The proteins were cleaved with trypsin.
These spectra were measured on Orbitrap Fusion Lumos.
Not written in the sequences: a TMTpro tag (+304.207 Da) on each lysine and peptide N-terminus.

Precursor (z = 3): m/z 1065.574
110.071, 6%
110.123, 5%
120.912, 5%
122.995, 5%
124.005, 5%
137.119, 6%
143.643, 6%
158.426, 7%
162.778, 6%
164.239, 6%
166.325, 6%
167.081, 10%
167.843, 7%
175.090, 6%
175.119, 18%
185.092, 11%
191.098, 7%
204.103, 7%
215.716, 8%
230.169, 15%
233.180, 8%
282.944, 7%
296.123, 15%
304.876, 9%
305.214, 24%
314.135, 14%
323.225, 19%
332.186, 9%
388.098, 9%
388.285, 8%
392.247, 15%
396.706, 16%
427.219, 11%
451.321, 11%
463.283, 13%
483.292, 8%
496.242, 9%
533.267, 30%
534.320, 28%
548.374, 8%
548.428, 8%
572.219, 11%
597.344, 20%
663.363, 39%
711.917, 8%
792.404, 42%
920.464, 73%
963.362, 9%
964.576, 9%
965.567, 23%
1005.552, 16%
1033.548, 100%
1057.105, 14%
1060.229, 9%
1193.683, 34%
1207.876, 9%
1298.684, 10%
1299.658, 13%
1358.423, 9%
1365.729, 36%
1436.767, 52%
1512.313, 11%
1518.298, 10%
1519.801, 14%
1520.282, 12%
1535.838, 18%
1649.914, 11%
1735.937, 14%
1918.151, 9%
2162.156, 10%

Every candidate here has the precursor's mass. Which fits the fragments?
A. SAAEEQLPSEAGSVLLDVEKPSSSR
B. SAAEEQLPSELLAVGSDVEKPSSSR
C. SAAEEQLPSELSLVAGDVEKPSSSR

C
How many b and y ions match? 14 for A, 15 for B and 18 for C.

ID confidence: very high, 99%
Peak annotations: 167.081 -> int PS-H2O | 175.119 -> y1+ | 185.092 -> int PS | 296.123 -> int PSE-H2O | 305.214 -> tag ion | 314.135 -> int PSE | 392.247 -> b1+ | 427.219 -> int LPSE | 463.283 -> b2+ | 483.292 -> y6++ | 533.267 -> y5+ | 534.320 -> b3+ | 597.344 -> y8++ | 663.363 -> b4+ | 792.404 -> b5+ | 920.464 -> b6+ | 965.567 -> y6+ | 1005.552 -> a7+ | 1033.548 -> b7+ | 1193.683 -> y8+ | 1365.729 -> y10+ | 1436.767 -> y11+ | 1535.838 -> y12+ | 1735.937 -> y14+ | 2162.156 -> y18+